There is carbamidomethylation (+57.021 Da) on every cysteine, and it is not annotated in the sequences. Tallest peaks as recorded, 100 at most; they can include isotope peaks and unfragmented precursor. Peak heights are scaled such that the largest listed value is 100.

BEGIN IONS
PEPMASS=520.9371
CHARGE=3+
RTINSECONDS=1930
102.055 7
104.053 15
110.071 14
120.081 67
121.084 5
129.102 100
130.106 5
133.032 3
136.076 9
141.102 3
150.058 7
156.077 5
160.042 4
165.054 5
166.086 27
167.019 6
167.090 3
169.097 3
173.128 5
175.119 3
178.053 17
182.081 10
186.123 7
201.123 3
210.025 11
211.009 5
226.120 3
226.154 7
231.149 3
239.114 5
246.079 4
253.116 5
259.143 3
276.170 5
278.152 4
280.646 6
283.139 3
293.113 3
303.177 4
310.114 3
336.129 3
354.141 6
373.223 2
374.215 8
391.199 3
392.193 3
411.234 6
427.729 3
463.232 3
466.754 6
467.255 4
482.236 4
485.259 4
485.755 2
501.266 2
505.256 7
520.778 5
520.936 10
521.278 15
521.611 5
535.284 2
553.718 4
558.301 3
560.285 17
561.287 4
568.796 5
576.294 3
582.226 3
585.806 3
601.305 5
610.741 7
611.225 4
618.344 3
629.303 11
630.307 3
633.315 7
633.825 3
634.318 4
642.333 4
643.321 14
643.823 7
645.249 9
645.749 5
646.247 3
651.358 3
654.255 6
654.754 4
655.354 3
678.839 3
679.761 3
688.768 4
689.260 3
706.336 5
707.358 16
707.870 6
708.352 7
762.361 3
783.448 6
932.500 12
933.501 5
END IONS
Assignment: FKDTHPKFPAGGKM
ID confidence: 99%
Alternatives: none in contention
PTMs: none | Bonds covered: 10 of 13 | Taxon: Homo sapiens
Fragment assignments: {"104.053": "immonium M", "110.071": "immonium H", "120.081": "immonium F", "121.084": "immonium F 13C", "150.058": "y1", "226.120": "internal PAG", "259.143": "b2-NH3", "276.170": "b2", "278.152": "y2", "280.646": "y6^2+", "283.139": "internal PAGG", "336.129": "internal DTH-H2O", "354.141": "internal DTH", "373.223": "internal PKF", "391.199": "b3", "392.193": "y4", "411.234": "internal PAGGK", "427.729": "b7^2+", "463.232": "y5", "466.754": "y9^2+", "467.255": "y9^2+ 13C", "482.236": "internal KDTH", "501.266": "b8^2+", "520.936": "parent^3+", "535.284": "y10^2+", "560.285": "y6", "561.287": "y6 13C", "585.806": "y11^2+", "601.305": "a5", "629.303": "b5", "630.307": "b5 13C", "642.333": "b12^2+", "643.321": "y12^2+", "643.823": "y12^2+ 13C", "707.358": "y7", "708.352": "b6-H2O", "932.500": "y9", "933.501": "y9 13C"}

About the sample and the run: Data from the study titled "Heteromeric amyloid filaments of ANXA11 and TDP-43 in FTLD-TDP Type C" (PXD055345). The sample was taken from Homo sapiens. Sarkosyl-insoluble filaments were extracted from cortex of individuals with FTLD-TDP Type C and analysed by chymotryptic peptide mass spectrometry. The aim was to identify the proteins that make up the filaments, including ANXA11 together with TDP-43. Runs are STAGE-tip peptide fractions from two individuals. Recorded for this sample: material: prefrontal cortex, sarkosyl-insoluble filament extract; clinical group: FTLD-TDP type C; extract: sarkosyl-insoluble, chymotrypsin digest; fraction: 1. Proteins were subjected to digestion with chymotrypsin. Recorded with HCD fragmentation (instrument: Q Exactive Plus).